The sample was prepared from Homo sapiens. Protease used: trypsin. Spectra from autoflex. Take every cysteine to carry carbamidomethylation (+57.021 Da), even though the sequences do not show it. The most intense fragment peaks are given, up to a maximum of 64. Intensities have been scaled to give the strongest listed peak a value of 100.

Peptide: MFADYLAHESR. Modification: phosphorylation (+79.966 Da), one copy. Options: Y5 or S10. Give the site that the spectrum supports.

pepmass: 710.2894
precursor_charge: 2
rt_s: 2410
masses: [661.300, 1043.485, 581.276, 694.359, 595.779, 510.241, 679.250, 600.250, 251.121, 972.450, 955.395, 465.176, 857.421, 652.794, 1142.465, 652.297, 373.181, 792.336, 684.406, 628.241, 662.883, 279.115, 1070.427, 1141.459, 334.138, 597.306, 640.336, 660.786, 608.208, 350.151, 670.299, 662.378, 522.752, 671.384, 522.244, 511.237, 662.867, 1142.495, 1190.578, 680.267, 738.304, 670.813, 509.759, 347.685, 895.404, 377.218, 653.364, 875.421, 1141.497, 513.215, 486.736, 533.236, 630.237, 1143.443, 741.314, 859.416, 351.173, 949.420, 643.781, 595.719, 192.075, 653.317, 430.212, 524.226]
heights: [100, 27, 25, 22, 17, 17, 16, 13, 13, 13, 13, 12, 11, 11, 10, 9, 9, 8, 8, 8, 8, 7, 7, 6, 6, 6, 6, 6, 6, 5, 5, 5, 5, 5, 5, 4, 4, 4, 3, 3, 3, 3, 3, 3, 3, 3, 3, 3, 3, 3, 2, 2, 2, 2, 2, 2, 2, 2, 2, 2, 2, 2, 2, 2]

S10, not Y5, is consistent with b5 at 628.241, y5 at 679.250 and y6 at 792.336. The modification is assigned to S10: MFADYLAHES[+79.9663]R.

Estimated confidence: confident
Marked peaks:
251.12 a2
279.12 b2
334.14 int FAD
347.69 y6-H3PO4 2+
350.15 b3
373.18 y3-H3PO4
465.18 b4
510.24 y4-H3PO4
522.24 y9-H3PO4 2+
581.28 y5-H3PO4
595.78 y10-H3PO4 2+
608.21 y4
628.24 b5
661.30 precursor-H3PO4 2+
679.25 y5
694.36 y6-H3PO4
741.31 b6
792.34 y6
857.42 y7-H3PO4
949.42 b8
955.40 y7
972.45 y8-H3PO4
1043.49 y9-H3PO4
1070.43 y8
1141.46 y9